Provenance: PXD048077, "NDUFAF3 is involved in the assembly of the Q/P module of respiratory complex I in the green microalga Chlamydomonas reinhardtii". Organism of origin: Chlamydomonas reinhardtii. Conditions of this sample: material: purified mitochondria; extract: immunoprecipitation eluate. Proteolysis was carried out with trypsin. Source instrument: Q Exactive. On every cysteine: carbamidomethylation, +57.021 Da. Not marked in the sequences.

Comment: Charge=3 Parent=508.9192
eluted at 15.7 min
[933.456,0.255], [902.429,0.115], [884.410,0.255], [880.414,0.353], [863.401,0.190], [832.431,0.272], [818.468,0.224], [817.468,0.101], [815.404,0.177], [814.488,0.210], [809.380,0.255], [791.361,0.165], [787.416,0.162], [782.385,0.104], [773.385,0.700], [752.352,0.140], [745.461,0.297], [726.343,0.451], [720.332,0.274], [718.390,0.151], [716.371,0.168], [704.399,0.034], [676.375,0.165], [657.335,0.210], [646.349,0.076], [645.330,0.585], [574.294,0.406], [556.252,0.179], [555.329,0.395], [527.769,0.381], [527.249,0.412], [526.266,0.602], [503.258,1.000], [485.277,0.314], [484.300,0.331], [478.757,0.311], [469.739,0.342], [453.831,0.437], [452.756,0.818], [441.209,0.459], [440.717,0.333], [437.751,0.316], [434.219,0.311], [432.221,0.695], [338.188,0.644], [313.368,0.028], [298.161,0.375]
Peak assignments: y4 432.221, y5 +A 503.258, y6 +A 574.294, y7 +A 645.330, y8 +A 716.371, y9 +G 773.385, y10 +E 902.429, y14 3+ 434.219, b3 +HSL 338.188, b5 +ST 526.266, b7 +PE 752.352, b8 +G 809.380, b9 +A 880.414, b9 2+ 440.717, y10-H2O 884.410, b8-H2O 791.361, b10-H2O 933.456
Top hit: HSLSTPEGAAAAAADR
Confidence in the match: 0.99
Modified residues: none; Monoisotopic mass: 1523.7328 Da; Share of listed intensity explained: 46%; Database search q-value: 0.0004; Species: Chlamydomonas reinhardtii; Observed mass: 1523.736 Da; Residues whose order the peaks leave open: H1-S2, S4-T5, A13-R16